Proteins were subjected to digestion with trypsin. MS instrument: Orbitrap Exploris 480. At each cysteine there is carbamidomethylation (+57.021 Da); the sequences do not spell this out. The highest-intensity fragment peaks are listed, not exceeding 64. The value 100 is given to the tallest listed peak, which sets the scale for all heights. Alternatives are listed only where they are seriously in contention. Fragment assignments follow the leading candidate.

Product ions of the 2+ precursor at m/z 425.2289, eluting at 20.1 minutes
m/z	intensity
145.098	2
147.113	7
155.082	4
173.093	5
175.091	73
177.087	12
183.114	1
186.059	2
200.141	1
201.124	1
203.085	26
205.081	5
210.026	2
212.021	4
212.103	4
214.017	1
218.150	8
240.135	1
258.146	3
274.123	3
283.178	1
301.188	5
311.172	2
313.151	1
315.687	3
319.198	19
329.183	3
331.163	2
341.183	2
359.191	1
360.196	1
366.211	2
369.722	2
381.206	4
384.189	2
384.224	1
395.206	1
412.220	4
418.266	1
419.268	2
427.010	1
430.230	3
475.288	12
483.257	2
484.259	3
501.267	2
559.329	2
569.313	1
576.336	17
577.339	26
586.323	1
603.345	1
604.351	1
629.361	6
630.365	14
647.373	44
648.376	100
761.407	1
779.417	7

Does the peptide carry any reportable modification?
None to report.

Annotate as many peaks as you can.
175.091 -> a2, 647.373 -> y7, 203.085 -> b2, 319.198 -> y3, 576.336 -> y6, 475.288 -> y5, 218.150 -> y2, 147.113 -> y1, 629.361 -> y7-H2O, 301.188 -> y3-H2O, 173.093 -> internal AT, 155.082 -> internal AT-H2O, 329.183 -> internal ATGV, 258.146 -> internal TGV, 274.123 -> b3, 145.098 -> internal AT-CO, 240.135 -> internal TGV-H2O, 201.124 -> y2-NH3, 200.141 -> y2-H2O, 418.266 -> y4, 359.191 -> internal TGVT

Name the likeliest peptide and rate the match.
AMATGVTAK
Confidence: firm, 99%